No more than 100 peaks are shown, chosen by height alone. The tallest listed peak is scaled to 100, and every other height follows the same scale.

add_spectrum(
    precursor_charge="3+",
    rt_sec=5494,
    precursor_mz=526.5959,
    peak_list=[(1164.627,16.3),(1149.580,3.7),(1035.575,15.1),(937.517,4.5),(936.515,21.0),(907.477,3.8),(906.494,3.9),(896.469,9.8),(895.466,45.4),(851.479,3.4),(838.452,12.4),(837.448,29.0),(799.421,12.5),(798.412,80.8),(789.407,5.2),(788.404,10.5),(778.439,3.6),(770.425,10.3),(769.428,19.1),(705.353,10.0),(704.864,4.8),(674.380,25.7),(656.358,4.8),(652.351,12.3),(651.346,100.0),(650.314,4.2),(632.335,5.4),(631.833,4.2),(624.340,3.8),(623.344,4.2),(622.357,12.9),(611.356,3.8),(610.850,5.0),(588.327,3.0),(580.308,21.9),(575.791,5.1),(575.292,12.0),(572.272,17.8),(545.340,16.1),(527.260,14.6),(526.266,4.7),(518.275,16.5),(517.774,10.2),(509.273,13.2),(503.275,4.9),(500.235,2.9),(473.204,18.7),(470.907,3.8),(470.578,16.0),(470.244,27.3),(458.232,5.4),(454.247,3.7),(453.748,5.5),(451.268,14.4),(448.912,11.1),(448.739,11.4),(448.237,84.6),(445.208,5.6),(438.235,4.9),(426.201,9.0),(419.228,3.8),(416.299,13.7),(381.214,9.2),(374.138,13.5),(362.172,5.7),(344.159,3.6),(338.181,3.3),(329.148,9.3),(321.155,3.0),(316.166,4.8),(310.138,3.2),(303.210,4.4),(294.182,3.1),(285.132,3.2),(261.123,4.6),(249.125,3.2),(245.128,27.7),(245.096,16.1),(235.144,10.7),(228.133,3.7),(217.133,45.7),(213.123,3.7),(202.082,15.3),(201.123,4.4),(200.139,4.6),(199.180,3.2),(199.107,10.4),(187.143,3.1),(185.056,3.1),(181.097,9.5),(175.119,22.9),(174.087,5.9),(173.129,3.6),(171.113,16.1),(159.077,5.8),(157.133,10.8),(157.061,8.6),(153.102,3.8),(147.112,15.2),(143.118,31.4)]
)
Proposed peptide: NSNLDGAHFLAGSFK (0.90)
Modified residues: none | Chemical formula: C70H104N20O22 | Precursor error: +1.6 ppm | Cleavages seen: 12 of 14 | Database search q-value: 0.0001 | Species: Bdellovibrio bacteriovorus | Stretches of unproven order: N1-S2, G6-A7
Peak identities: 147.112 is y1 | 174.087 is a2 | 185.056 is b2-NH3 | 202.082 is b2 | 294.182 is y2 | 381.214 is y3 | 438.235 is y4 | 453.748 is y8^2 | 454.247 is y8^2 iso1 | 509.273 is y5 | 517.774 is y10^2 | 575.292 is y11^2 | 575.791 is y11^2 iso1 | 622.357 is y6 | 631.833 is y12^2 | 632.335 is y12^2 iso1 | 769.428 is y7 | 770.425 is y7 iso1 | 906.494 is y8 | 1149.580 is y11
Likely also present: GTPFAEIYR, charge 2, m/z 527.27; its peaks: 159.077 is b2 | 175.119 is y1 | 338.181 is y2 | 451.268 is y3 | 580.308 is y4 | 651.346 is y5 | 798.412 is y6 | 895.466 is y7

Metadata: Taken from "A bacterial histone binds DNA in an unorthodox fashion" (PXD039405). Peptides were produced with trypsin as the protease. Spectra were acquired by HCD fragmentation.